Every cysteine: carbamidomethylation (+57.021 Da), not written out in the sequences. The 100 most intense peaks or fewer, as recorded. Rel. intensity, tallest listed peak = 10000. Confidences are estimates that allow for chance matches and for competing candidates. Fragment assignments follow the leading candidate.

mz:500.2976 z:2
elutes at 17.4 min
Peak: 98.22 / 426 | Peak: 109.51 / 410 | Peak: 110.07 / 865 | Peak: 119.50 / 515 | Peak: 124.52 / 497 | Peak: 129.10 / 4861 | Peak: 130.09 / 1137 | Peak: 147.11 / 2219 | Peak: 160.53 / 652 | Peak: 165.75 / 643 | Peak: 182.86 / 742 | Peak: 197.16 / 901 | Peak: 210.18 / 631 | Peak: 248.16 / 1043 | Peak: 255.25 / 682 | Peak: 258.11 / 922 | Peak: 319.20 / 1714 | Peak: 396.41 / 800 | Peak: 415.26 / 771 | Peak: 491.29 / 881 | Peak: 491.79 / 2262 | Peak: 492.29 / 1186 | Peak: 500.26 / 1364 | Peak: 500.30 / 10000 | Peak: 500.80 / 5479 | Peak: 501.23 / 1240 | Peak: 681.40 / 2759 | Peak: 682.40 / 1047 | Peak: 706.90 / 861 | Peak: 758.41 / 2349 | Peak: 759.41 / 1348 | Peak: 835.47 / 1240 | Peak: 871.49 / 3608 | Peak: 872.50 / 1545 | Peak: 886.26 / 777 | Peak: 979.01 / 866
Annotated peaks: y1 +K 147.11, y2 +T 248.16, y3 +A 319.20, y7 758.41, y8 +L 871.49, b6 681.40, y1-H2O 129.10, y1-NH3 130.09, b8-H2O 835.47, precursor-H2O++ 491.29, precursor-NH3++ 491.79, precursor++ 500.30, precursor-NH3++ iso1 492.29, precursor++ iso1 500.80, b6 iso1 682.40, y8 iso1 872.50
Suggested sequence: KLARPDATK - very strong
PTMs: none | Monoisotopic mass: 998.5873 Da | Intensity explained: 73% | Backbone bonds with an ion: 5 of 8 | Organism: Flavobacterium johnsoniae

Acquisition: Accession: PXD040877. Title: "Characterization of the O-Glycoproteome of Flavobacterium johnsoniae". Species sampled: Flavobacterium johnsoniae UW101. Sample details: strain: UW101; material: soluble fraction; extract: SDS-PAGE gel bands, trypsin digest. enzyme=trypsin. Instrument for these spectra: Orbitrap Fusion Lumos.